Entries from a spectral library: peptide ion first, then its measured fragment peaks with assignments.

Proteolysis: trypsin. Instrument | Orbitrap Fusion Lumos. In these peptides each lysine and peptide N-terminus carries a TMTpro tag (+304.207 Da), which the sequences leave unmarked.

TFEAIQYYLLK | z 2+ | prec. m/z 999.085
186.377 / 10, 226.814 / 81, 226.830 / 75, 230.169 / 24, 233.180 / 11
263.461 / 7, 292.007 / 8, 305.215 / 21 = intact tag, 355.850 / 9, 365.555 / 8
388.289 / 8, 406.263 / 41 = b1, 407.273 / 7, 433.751 / 11, 451.320 / 100 = y1
548.446 / 8, 553.330 / 19 = b2, 564.403 / 64 = y2, 654.376 / 9 = a3, 677.488 / 54 = y3
682.374 / 62 = b3, 725.414 / 15 = a4, 745.496 / 13, 753.409 / 90 = b4, 754.424 / 10
838.500 / 10 = a5, 838.955 / 8, 840.549 / 27 = y4, 866.492 / 68 = b5, 883.514 / 20
916.575 / 17, 935.559 / 9, 966.552 / 10 = a6, 990.072 / 11 = precursor-H2O^2+, 994.551 / 73 = b6
1003.612 / 38 = y5, 1114.641 / 10 = y6-NH3, 1131.677 / 36 = y6, 1157.614 / 43 = b7, 1244.751 / 11 = y7
1320.679 / 42 = b8, 1433.755 / 36 = b9, 1546.841 / 12 = b10, 1836.032 / 46, 1840.024 / 22
1842.037 / 24
Confidence: 99%

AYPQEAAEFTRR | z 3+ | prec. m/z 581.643
136.076 / 9 = immonium Y, 175.119 / 23 = y1, 215.115 / 4, 226.118 / 16 = internal PQ, 226.822 / 14
230.170 / 5, 290.172 / 10 = y4^2+, 318.687 / 5, 327.201 / 7, 350.183 / 7
351.182 / 5, 354.191 / 4, 355.161 / 13 = internal PQE, 357.201 / 5, 376.251 / 34 = b1
378.178 / 4, 382.716 / 10, 415.240 / 3 = y3-NH3, 425.729 / 27 = y7^2+, 426.198 / 6 = internal PQEA
432.267 / 4 = y3, 447.237 / 14, 451.319 / 3, 511.319 / 10 = a2, 539.314 / 100 = b2
562.309 / 9 = y4-NH3, 579.334 / 8 = y4, 594.292 / 8 = y10-NH3^2+, 602.806 / 38 = y10^2+, 623.315 / 4
648.345 / 3, 676.338 / 5, 684.338 / 20 = y11^2+, 691.352 / 11 = y5-NH3, 694.352 / 5
762.385 / 14 = y6-NH3, 764.426 / 12 = b4, 782.878 / 12, 791.392 / 56, 791.891 / 72
793.395 / 30, 794.900 / 38, 805.390 / 8, 807.394 / 3, 808.899 / 4
833.426 / 15 = y7-NH3, 850.452 / 9 = y7, 893.468 / 6 = b5, 919.462 / 4, 962.469 / 12 = y8-NH3
979.493 / 5 = y8, 1001.538 / 4, 1030.493 / 8, 1048.510 / 13, 1073.500 / 5
1090.527 / 4 = y9-NH3, 1107.558 / 3 = y9, 1144.574 / 5, 1186.596 / 3 = y10-H2O, 1187.578 / 23 = y10-NH3
1204.607 / 15 = y10, 1350.639 / 5 = y11-NH3, 1408.652 / 3, 1425.681 / 3
Confidence: 99%

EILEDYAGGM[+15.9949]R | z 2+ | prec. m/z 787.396
175.119 / 3 = y1, 226.816 / 5, 226.831 / 2, 230.169 / 2, 233.180 / 1
305.214 / 2 = intact tag, 355.171 / 2, 401.200 / 2, 406.260 / 2 = a1, 434.256 / 8 = b1
451.320 / 5, 519.344 / 2 = a2, 547.341 / 4 = b2, 606.297 / 22 = y6-CH4SO, 606.360 / 1
636.398 / 3, 660.423 / 3 = b3, 670.297 / 5 = y6, 679.336 / 1, 719.385 / 3
720.428 / 2, 721.325 / 4 = y7-CH4SO, 746.395 / 3, 755.395 / 100 = precursor-CH4SO^2+, 779.881 / 3
789.465 / 4 = b4, 804.462 / 2, 850.365 / 2 = y8-CH4SO, 904.492 / 12 = b5, 908.409 / 6
963.449 / 4 = y9-CH4SO, 1039.561 / 3 = a6, 1067.550 / 3 = b6, 1076.537 / 6 = y10-CH4SO, 1138.593 / 3 = b7
1195.612 / 2 = b8, 1205.574 / 1, 1252.636 / 2 = b9, 1277.613 / 2, 1280.626 / 2
1331.632 / 3, 1337.651 / 3, 1348.647 / 21, 1352.656 / 12, 1354.665 / 19
1383.655 / 3, 1412.647 / 2, 1416.647 / 1, 1418.665 / 2
Confidence: 99%

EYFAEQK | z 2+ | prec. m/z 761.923
226.821 / 48, 229.670 / 3, 230.170 / 23, 233.179 / 12, 238.977 / 3
254.626 / 2, 305.214 / 22 = intact tag, 388.288 / 11, 406.262 / 13 = a1, 434.219 / 2
434.256 / 59 = b1, 451.319 / 39 = y1, 534.361 / 4, 562.351 / 7 = y2-NH3, 569.325 / 10 = a2
579.377 / 32 = y2, 597.320 / 37 = b2, 619.318 / 3, 633.388 / 4, 685.782 / 3
690.411 / 5 = y3-H2O, 708.418 / 30 = y3, 716.390 / 17 = a3, 729.911 / 7, 744.387 / 41 = b3
753.407 / 7 = precursor-NH3^2+, 779.456 / 30 = y4, 787.425 / 6 = a4, 815.423 / 31 = b4, 916.471 / 7 = a5
926.530 / 24 = y5, 928.447 / 4, 934.481 / 3, 944.466 / 42 = b5, 961.491 / 4
1044.526 / 5 = a6, 1072.525 / 20 = b6, 1089.584 / 26 = y6, 1090.543 / 8, 1130.530 / 3
1155.816 / 4, 1218.635 / 13, 1290.662 / 10, 1293.674 / 12, 1343.696 / 6
1344.682 / 10, 1350.696 / 7, 1361.702 / 100, 1365.705 / 48, 1367.718 / 52
1508.864 / 3
Confidence: 99%

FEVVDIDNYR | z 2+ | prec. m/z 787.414
175.118 / 11 = y1, 226.817 / 99, 226.833 / 24, 230.169 / 11, 243.410 / 5
270.072 / 7, 305.213 / 9 = intact tag, 321.157 / 6 = y2-NH3, 396.481 / 5, 424.288 / 6 = a1
435.196 / 16 = y3-NH3, 451.319 / 8, 452.224 / 83 = y3, 452.282 / 14 = b1, 477.073 / 7
531.613 / 5, 550.222 / 9 = y4-NH3, 581.323 / 15 = b2, 582.870 / 8, 618.326 / 7
680.333 / 97 = y5, 680.395 / 18 = b3, 745.424 / 9, 776.942 / 7, 779.459 / 13 = b4
795.361 / 10 = y6, 894.491 / 44 = b5, 993.495 / 16 = y8, 1122.562 / 16, 1137.875 / 6
1155.891 / 7, 1236.641 / 6 = b8, 1341.608 / 7, 1344.663 / 8, 1395.647 / 14
1401.671 / 8, 1411.701 / 7, 1412.677 / 100, 1416.685 / 52, 1418.695 / 57
1419.681 / 36, 1511.726 / 7
Confidence: 99%

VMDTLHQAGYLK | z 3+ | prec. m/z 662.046
110.071 / 60 = immonium H, 200.102 / 2 = internal QA, 226.818 / 41, 226.833 / 6, 230.170 / 6
233.180 / 4, 249.097 / 5, 266.124 / 11 = internal HQ, 305.215 / 10 = intact tag, 319.151 / 3
323.226 / 7, 337.161 / 3 = internal HQA, 367.196 / 3, 376.288 / 3 = a1, 388.288 / 5
403.160 / 2, 404.283 / 13 = b1, 418.299 / 3, 419.255 / 3, 450.314 / 3
451.320 / 64 = y1, 477.041 / 2, 483.290 / 8, 487.275 / 8, 501.273 / 40 = b6^2+
509.788 / 31, 522.357 / 9, 535.325 / 10 = b2, 551.304 / 10, 560.825 / 9 = y7^2+
564.405 / 36 = y2, 565.302 / 49 = b7^2+, 600.821 / 15 = b8^2+, 629.331 / 26 = b9^2+, 650.351 / 41 = b3
656.367 / 11 = precursor-NH3^3+, 696.865 / 9, 707.373 / 5, 710.864 / 4 = b10^2+, 727.468 / 17 = y3
733.389 / 12 = b4-H2O, 745.387 / 4, 751.399 / 60 = b4, 756.937 / 4, 784.489 / 50 = y4
820.457 / 4, 836.487 / 19 = a5, 846.474 / 16 = b5-H2O, 855.526 / 51 = y5, 863.478 / 6
864.481 / 100 = b5, 903.480 / 4, 903.981 / 6, 911.994 / 16, 915.004 / 5
965.565 / 5, 966.558 / 11 = y6-NH3, 973.546 / 4 = a6, 983.583 / 19 = y6, 1001.541 / 8 = b6
1120.646 / 5 = y7, 1155.929 / 2, 1421.680 / 3, 1661.845 / 4
Confidence: 99%